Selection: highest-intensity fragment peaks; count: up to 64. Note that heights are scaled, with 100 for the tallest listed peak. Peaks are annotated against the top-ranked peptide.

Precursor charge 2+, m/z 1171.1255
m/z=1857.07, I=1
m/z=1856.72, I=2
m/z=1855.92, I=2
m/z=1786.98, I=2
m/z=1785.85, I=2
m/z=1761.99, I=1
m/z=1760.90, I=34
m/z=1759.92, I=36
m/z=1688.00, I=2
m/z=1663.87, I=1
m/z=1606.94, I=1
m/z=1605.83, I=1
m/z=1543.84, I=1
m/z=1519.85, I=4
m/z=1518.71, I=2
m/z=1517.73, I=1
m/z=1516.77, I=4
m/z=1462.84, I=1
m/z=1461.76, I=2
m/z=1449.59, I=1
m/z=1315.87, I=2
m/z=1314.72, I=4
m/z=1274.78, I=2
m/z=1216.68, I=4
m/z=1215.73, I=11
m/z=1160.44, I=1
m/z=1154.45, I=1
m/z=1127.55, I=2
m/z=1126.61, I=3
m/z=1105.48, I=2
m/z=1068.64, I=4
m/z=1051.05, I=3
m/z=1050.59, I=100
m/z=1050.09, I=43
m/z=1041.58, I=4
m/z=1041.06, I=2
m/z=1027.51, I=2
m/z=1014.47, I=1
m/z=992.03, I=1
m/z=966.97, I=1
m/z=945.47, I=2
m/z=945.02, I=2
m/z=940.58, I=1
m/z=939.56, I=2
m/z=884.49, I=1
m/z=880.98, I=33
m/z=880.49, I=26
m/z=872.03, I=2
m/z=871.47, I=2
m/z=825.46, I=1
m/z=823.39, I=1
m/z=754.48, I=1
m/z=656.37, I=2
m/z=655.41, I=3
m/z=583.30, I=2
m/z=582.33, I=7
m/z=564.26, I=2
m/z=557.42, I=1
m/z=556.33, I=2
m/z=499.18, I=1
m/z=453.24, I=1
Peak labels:
- y6, 556.33
- y7 +V, 655.41
- y8 +V, 754.48
- y10 +NA, 939.56
- y11 +E, 1068.64
- y12 +F, 1215.73
- y13 +V, 1314.72
- y15 +GF, 1518.71
- y18 +PGS, 1759.92
- y19²⁺ +E, 945.02
- y21²⁺ +PL, 1050.09
- b5, 582.33
- b9, 880.49
- b10 +F, 1027.51
- b11 +V, 1126.61
- b14 +FEN, 1516.77
- y21-H2O²⁺, 1041.06
- b5 13C, 583.30
- y7 13C, 656.37
- y10 13C, 940.58
- b11 13C, 1127.55
- y12 13C, 1216.68
- y13 13C, 1315.87
- b14 13C, 1517.73
- y18 13C, 1760.90
Peptide matches:
- LEPLEPGSGFVFENAVVGGVVPK [0.99]
Monoisotopic mass: 2340.2365 Da | Precursor error: -0.0 ppm | Explained intensity: 52% | Cleavages seen: 13 of 22 | Neutral mass: 2340.236 Da | Residues the ladder does not order: L1-E2, P3-L4, P6-S8, G18-K23

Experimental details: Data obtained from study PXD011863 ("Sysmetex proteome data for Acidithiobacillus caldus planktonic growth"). Material from Acidithiobacillus caldus was analysed. Cells pelleted, proteins acetone-precipitated, urea/thiourea dissolved, reduced, alkylated, digested with LysC and trypsin, STAGE-tip cleanup; nanoUPLC HSS T3 C18, 180 min gradient, LTQ Orbitrap Elite positive mode, CID ion-trap MS/MS. Peptides were generated by digestion with trypsin. The spectra were recorded on LTQ Orbitrap Elite. Expect fragment mass errors of up to 0.5 m/z.